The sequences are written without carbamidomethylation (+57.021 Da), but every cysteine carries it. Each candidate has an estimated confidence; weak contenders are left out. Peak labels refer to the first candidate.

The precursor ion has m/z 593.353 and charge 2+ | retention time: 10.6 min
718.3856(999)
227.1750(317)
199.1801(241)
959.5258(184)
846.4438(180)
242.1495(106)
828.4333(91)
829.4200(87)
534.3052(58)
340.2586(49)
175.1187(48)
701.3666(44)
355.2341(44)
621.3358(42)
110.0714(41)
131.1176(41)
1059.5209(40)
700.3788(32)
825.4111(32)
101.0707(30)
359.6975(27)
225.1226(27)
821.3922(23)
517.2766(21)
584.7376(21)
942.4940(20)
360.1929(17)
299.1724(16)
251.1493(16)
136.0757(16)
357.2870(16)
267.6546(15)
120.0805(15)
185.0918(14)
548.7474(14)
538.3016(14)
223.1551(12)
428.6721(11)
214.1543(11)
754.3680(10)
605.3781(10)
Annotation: y(1) = 175.1187, y(4) = 534.3052, y(5) = 621.3358, y(6) = 718.3856, y(6)^2 = 359.6975, y(7) = 846.4438, y(8) = 959.5258, b(2) = 227.1750, b(3) = 340.2586, y(4)-NH3 = 517.2766, y(6)-H2O = 700.3788, y(6)-NH3 = 701.3666, y(7)-H2O = 828.4333, y(7)-NH3 = 829.4200, y(8)-NH3 = 942.4940, a(2) = 199.1801, internal PS = 185.0918, internal LQ-CO = 214.1543, internal LQ = 242.1495, internal LLQ = 355.2341, internal PYV = 360.1929, imm Q = 101.0707, imm Y = 136.0757
Peptide call: LLLQPSPYVR [confident, 99%]
Elemental formula: C56H92N14O14; Calculated monoisotopic mass: 1184.6917 Da; Matched intensity: 88%; Bond coverage: 6 of 9; Measured neutral mass: 1184.691 Da

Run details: Proteins were subjected to digestion with trypsin. Instrument | Orbitrap Fusion Lumos.